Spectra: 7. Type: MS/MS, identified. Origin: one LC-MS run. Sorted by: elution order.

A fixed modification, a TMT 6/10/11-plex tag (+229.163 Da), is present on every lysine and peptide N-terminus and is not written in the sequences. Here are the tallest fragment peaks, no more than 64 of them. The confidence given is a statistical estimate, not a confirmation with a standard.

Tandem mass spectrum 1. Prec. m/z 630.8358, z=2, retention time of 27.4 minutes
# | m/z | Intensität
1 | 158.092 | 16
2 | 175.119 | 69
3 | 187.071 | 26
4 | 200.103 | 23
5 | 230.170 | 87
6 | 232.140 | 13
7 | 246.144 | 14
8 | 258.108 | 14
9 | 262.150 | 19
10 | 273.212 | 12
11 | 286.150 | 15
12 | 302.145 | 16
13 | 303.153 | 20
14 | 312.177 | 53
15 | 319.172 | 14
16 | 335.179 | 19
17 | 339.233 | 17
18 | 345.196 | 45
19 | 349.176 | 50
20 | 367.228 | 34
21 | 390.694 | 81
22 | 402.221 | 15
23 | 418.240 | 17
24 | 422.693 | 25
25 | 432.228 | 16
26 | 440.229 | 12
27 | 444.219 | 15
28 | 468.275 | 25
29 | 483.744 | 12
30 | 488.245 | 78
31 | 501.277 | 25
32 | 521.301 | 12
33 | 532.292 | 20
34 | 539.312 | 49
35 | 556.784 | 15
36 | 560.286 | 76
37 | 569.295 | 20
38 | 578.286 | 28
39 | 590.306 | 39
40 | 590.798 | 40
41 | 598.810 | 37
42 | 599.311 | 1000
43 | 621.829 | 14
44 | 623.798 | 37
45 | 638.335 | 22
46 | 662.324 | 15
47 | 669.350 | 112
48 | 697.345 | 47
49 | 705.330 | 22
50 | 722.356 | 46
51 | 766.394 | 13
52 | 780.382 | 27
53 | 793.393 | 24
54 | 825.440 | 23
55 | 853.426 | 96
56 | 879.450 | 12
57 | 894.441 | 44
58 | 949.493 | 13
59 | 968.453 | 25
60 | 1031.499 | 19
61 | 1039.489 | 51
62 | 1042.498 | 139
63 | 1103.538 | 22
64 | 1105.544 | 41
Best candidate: HTAPPSEHR - 90%
What each peak is:
y1-NH3	158.09
y1	175.12
whole tag	230.17
y2	312.18
a1	339.23
b1	367.23
b2	468.28
b3-H2O	521.30
b3	539.31
prec-H2O++	621.83
y6-NH3	705.33
y6	722.36
y7	793.39
y8	894.44
b7	949.49

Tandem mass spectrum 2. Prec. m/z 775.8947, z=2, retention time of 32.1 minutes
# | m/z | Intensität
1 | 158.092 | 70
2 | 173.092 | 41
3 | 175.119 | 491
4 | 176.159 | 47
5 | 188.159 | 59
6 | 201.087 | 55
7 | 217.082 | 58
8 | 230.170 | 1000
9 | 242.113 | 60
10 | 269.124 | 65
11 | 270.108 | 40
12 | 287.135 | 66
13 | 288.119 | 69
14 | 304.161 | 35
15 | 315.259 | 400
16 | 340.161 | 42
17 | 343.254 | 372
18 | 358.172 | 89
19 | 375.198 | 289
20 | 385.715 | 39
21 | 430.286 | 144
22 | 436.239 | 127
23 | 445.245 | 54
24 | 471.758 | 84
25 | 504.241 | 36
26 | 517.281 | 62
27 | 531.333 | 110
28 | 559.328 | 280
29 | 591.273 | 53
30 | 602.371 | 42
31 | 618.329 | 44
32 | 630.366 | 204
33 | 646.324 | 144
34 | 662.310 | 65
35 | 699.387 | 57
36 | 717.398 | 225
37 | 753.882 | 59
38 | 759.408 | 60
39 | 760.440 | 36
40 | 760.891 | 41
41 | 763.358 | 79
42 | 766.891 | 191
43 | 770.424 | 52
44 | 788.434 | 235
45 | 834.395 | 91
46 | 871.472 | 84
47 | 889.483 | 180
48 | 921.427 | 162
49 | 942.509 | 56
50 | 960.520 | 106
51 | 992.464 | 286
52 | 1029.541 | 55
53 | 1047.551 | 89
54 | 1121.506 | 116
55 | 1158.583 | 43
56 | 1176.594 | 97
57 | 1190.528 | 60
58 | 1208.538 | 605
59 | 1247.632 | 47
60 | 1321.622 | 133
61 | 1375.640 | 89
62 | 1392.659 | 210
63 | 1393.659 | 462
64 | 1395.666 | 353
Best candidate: ISEASATASEAER - 99%
What each peak is:
y1-NH3	158.09
internal AT	173.09
y1	175.12
internal EA	201.09
internal SE	217.08
whole tag	230.17
internal SEA-H2O	270.11
y2-NH3	287.14
internal SEA	288.12
y2	304.16
a1	315.26
b1	343.25
y3-NH3	358.17
y3	375.20
b2	430.29
y4	504.24
a3	531.33
b3	559.33
y5	591.27
a4	602.37
b4	630.37
y6	662.31
b5-H2O	699.39
b5	717.40
a6	760.44
y7	763.36
prec-H2O++	766.89
b6-H2O	770.42
b6	788.43
y8	834.40
b7-H2O	871.47
b7	889.48
y9	921.43
b8-H2O	942.51
b8	960.52
y10	992.46
b9-H2O	1029.54
b9	1047.55
y11	1121.51
b10-H2O	1158.58
b10	1176.59
y12-H2O	1190.53
y12	1208.54
b11	1247.63

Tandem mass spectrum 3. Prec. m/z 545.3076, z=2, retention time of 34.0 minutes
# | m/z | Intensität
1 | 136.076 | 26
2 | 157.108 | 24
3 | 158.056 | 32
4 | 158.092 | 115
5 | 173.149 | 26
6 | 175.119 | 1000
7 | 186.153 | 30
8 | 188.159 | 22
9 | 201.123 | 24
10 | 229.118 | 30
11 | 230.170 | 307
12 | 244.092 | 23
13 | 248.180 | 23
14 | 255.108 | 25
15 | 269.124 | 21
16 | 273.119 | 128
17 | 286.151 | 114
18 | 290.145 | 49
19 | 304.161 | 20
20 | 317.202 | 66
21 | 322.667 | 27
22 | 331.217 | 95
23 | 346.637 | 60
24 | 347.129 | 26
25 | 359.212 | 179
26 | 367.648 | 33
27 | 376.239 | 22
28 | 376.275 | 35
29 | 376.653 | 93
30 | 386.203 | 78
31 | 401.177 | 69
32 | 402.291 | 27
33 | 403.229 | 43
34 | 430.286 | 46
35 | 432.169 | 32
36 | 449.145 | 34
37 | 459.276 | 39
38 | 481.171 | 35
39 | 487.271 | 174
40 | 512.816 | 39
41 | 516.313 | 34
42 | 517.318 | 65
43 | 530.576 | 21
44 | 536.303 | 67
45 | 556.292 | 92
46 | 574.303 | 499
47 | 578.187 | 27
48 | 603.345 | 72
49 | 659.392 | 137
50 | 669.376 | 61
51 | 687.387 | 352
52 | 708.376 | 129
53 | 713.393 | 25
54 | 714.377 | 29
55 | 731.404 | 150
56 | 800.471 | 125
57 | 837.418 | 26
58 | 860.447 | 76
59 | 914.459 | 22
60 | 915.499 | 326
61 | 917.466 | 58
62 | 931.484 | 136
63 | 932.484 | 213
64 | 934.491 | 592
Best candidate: EQSILDR - 99%
What each peak is:
y1-H2O	157.11
y1-NH3	158.09
y1	175.12
internal SI	201.12
internal LD	229.12
whole tag	230.17
y2-NH3	273.12
y2	290.15
a1	331.22
b1	359.21
y3-NH3	386.20
y3	403.23
a2	459.28
b2	487.27
y4	516.31
prec-H2O++	536.30
b3-H2O	556.29
b3	574.30
y5	603.35
a4	659.39
b4-H2O	669.38
b4	687.39
y6-H2O	713.39
y6-NH3	714.38
y6	731.40
b5	800.47
b6	915.50

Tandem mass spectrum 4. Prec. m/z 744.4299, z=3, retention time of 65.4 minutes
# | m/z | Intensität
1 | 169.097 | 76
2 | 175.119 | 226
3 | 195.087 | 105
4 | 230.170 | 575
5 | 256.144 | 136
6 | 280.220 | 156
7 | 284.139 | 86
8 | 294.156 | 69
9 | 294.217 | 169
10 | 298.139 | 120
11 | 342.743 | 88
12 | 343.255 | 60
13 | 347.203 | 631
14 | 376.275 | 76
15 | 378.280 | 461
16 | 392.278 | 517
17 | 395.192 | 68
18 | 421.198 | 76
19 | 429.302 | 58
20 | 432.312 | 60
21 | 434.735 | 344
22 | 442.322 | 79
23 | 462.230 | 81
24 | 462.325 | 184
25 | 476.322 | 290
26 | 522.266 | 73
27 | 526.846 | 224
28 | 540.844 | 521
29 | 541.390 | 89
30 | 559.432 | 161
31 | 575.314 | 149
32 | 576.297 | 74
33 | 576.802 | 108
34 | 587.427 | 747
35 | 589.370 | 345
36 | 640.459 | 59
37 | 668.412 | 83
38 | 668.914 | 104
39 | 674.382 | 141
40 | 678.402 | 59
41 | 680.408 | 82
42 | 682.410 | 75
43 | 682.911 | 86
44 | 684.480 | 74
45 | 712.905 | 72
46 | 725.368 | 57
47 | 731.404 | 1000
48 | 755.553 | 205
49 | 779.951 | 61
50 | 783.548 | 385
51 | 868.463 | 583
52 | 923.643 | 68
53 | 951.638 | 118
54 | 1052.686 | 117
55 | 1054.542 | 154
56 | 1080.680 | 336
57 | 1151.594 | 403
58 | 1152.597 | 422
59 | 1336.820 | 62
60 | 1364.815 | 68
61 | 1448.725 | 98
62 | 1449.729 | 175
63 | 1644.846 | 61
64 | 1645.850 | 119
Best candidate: KPVPAEPWHGVLDATR - 99%
What each peak is:
internal PA	169.10
y1	175.12
internal HG	195.09
whole tag	230.17
internal PW-CO	256.14
internal PW	284.14
internal HGV	294.16
b1++	294.22
internal PAE	298.14
b2++	342.74
y3	347.20
b3++	392.28
internal PAEP	395.19
internal PWH	421.20
y8++	434.74
y4	462.23
b5++	476.32
b6++	540.84
a1	559.43
y5	575.31
y10++	576.30
b1	587.43
b7++	589.37
y6	674.38
b8++	682.41
b8++ isotope	682.91
b2	684.48
y7	731.40
a3	755.55
b3	783.55
y8	868.46
a5	923.64
b5	951.64
a6	1052.69
y9	1054.54
b6	1080.68
y10	1151.59
y10 isotope	1152.60
y13	1448.73
y15	1644.85
y15 isotope	1645.85

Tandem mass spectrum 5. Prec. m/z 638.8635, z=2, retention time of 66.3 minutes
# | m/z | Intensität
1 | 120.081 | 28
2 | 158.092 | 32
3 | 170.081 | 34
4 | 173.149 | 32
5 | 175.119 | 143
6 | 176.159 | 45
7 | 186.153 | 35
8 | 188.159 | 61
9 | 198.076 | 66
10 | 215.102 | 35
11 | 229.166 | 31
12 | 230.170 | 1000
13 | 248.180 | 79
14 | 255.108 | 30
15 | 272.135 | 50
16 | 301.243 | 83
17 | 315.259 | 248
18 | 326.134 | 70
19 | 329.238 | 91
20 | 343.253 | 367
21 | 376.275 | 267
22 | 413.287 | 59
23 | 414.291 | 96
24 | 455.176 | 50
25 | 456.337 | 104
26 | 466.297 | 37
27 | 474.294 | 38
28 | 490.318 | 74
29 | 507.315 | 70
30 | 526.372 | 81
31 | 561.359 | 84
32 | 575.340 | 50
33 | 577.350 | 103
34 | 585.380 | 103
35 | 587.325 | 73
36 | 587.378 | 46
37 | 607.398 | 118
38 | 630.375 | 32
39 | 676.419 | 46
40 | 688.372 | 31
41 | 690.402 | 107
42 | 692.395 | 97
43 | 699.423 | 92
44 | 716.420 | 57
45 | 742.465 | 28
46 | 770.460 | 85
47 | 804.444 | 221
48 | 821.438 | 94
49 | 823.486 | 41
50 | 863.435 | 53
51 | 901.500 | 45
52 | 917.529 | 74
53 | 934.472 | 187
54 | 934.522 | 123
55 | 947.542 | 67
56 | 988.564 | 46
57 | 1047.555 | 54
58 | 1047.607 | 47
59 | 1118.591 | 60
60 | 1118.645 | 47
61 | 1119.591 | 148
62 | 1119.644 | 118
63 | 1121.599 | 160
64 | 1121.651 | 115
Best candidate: IAFENLANR - 99%
What each peak is:
imm F	120.08
y1-NH3	158.09
y1	175.12
whole tag	230.17
y2-NH3	272.14
a1	315.26
b1	343.25
b2	414.29
b3	561.36
y5	587.33
b4	690.40
b5	804.44
y7	863.44
b6	917.53
y8	934.47
b7	988.56

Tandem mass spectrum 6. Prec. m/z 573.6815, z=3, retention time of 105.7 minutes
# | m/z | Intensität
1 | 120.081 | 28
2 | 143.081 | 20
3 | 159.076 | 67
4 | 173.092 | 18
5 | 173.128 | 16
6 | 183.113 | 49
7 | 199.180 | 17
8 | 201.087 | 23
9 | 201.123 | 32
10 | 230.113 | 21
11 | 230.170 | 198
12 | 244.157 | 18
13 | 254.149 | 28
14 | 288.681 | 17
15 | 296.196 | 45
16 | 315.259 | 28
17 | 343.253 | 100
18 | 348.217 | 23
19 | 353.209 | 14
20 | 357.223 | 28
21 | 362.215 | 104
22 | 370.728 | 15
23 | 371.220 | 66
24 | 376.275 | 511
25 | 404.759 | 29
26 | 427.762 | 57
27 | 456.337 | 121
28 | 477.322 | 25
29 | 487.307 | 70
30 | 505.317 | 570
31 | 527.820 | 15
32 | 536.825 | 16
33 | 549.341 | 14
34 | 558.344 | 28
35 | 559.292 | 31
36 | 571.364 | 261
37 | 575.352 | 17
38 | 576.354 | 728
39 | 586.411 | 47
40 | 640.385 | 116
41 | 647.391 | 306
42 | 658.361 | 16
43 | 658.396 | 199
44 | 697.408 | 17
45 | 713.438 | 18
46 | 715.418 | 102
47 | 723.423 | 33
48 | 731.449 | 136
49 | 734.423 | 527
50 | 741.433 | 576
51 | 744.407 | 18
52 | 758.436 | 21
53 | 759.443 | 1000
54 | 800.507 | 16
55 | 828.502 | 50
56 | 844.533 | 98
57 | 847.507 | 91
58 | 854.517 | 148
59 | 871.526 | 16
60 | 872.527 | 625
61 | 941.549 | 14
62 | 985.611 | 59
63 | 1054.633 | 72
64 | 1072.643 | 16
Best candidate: LIDSTLLSAAEK - 99%
What each peak is:
internal AA	143.08
internal SA	159.08
internal AE-CO	173.09
internal LS-CO	173.13
internal LS-H2O	183.11
internal AE	201.09
internal LS	201.12
internal SAA	230.11
whole tag	230.17
y2-H2O++	244.16
y3++	288.68
a1	315.26
b1	343.25
y1	376.28
b2	456.34
y2-H2O	487.31
y2	505.32
y3-H2O	558.34
b3	571.36
y3	576.35
b4-H2O	640.39
y4	647.39
b4	658.40
a5	731.45
y5	734.42
b5-H2O	741.43
b5	759.44
a6	844.53
y6	847.51
b6-H2O	854.52
b6	872.53
b7	985.61
b8-H2O	1054.63
b8	1072.64

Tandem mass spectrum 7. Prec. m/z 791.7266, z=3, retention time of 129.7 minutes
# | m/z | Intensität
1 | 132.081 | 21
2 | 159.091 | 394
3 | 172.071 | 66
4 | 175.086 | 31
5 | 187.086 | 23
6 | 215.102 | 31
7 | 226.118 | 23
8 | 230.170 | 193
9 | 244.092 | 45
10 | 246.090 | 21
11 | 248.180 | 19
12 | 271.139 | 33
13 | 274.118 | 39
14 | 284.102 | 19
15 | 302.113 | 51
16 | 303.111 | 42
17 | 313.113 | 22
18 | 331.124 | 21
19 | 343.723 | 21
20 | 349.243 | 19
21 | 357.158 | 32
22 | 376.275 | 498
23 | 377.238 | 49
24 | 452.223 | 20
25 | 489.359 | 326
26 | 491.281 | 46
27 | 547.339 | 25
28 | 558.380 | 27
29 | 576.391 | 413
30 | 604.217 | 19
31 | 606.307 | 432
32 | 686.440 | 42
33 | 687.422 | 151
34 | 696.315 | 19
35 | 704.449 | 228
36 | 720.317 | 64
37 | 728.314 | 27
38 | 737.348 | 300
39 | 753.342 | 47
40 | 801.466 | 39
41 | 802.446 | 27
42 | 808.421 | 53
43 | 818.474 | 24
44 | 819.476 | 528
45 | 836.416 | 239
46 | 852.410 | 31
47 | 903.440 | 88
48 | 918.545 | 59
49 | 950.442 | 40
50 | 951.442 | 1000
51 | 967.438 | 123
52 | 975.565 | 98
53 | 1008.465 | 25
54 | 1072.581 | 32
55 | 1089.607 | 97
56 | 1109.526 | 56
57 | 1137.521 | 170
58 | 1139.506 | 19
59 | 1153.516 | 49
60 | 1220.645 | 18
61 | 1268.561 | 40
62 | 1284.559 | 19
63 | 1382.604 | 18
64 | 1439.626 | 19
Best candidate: FNDMVDWM[Oxidation]NGVDQSLK - 85%; or FNDM[Oxidation]VDWMNGVDQSLK - 10%
These differ only in where the modification sits.
What each peak is, taking the likeliest candidate:
imm W	159.09
internal NG	172.07
internal VD	215.10
whole tag	230.17
internal DQ	244.09
internal NGV	271.14
internal DW-CO	274.12
internal DW	302.11
internal DQS-H2O	313.11
internal DQS	331.12
y4-H2O++	343.72
a1	349.24
y1	376.28
b1	377.24
y2	489.36
b2	491.28
y3-H2O	558.38
y3	576.39
b3	606.31
y4-H2O	686.44
y4-NH3	687.42
y4	704.45
b4-NH3	720.32
b4	737.35
y5-H2O	801.47
y5-NH3	802.45
a5	808.42
y5	819.48
b5	836.42
y6	918.55
b6	951.44
y7	975.57
y8-NH3	1072.58
y8	1089.61
a7	1109.53
b7	1137.52
b8	1284.56

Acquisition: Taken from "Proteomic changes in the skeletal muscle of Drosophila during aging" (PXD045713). This one is from Drosophila melanogaster. Conditions of this sample: run type: fraction series; strain: w1118; material: thorax (skeletal muscle), male; mixed conditions: age 1 week and 8 weeks; fraction: 1. Digestion of the proteins employed trypsin. The instrument in this experiment was Orbitrap Fusion; ions were fragmented by HCD.